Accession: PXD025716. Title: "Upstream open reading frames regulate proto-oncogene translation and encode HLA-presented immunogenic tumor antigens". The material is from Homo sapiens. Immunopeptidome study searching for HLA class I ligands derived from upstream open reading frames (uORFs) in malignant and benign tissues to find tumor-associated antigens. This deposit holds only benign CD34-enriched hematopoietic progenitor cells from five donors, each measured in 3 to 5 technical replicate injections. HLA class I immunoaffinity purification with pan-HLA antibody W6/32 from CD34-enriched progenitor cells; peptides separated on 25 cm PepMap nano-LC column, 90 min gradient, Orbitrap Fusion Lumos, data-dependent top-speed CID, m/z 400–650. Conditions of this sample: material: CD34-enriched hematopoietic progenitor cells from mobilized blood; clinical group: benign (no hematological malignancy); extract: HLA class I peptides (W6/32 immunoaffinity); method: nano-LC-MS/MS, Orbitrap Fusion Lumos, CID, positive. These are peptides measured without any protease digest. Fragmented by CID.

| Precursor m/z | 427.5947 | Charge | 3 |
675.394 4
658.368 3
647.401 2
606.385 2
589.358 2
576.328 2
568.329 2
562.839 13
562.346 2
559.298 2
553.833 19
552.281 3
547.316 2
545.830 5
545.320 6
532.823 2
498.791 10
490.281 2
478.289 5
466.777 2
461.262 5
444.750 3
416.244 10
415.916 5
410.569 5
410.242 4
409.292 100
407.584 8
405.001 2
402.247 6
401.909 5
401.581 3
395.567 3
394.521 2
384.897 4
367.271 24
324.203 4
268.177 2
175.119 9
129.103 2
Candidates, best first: {"KRYQVKFRR": "confident, 99%"}
Elemental formula: C58H97N21O12 | Error: -0.2 ppm | Protein: Large ribosomal subunit protein uL18 (RPL5, P46777) | Protein positions: 14-22 | Organism: Homo sapiens
Fragment ions: 175.119 y1, 268.177 b2-NH3, 384.897 y8(3+), 402.247 b6(2+), 461.262 y3-NH3, 466.777 b7-H2O(2+), 478.289 y3, 490.281 y7-NH3(2+), 498.791 y7(2+), 545.320 b8-NH3(2+), 553.833 b8(2+), 559.298 b4-NH3, 568.329 y8-NH3(2+), 576.328 b4, 589.358 y4-NH3, 606.385 y4, 647.401 a5, 658.368 b5-NH3, 675.394 b5